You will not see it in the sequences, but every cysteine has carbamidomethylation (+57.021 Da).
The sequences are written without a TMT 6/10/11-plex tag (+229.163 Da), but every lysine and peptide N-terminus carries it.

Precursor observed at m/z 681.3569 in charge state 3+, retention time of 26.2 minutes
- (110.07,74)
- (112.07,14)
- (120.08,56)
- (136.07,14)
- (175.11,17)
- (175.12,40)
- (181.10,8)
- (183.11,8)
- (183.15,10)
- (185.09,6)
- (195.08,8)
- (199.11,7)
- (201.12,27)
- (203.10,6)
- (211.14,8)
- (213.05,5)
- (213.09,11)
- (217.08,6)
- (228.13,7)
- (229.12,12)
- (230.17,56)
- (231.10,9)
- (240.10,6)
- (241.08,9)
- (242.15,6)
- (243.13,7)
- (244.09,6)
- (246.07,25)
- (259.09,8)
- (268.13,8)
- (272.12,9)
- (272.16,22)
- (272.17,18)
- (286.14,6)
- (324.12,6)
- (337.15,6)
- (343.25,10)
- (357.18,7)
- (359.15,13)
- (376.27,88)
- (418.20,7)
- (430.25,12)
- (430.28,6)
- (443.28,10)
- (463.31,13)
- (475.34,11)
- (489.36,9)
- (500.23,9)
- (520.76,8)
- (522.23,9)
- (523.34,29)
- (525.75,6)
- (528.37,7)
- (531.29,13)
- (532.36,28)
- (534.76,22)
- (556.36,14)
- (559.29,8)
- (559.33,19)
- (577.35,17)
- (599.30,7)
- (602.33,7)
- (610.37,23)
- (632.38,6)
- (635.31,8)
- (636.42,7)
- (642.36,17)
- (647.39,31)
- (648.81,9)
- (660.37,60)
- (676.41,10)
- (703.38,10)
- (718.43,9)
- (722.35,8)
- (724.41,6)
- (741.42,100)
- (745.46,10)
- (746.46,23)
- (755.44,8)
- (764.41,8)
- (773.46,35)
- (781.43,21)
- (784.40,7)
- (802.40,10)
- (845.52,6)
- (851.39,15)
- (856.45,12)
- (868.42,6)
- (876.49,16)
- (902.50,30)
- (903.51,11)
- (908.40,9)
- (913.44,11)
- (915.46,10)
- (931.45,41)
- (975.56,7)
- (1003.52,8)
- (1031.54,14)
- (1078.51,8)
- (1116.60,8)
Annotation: 376.27 [y1] | 523.34 [y2] | 610.37 [y3] | 781.43 [y5] | 635.31 [y9 2+] | 343.25 [b1] | 430.28 [b2] | 559.33 [b3] | 660.37 [b4] | 773.46 [b5] | 902.50 [b6] | 1031.54 [b7] | 764.41 [y5-NH3] | 642.36 [b4-H2O] | 755.44 [b5-H2O] | 632.38 [a4] | 745.46 [a5] | 120.08 [Imm-F] | 230.17 [whole tag]
Suggested sequence: LSETIEETEGNSFK (99%)
PTMs: only the fixed ones; Monoisotopic mass: 2041.0621 Da; Explained intensity: 32%; Backbone bonds with an ion: 11 of 13; Residues the ladder does not order: T8-E9, G10-N11

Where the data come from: Peptides were generated by digestion with trypsin. Spectra were acquired by HCD fragmentation.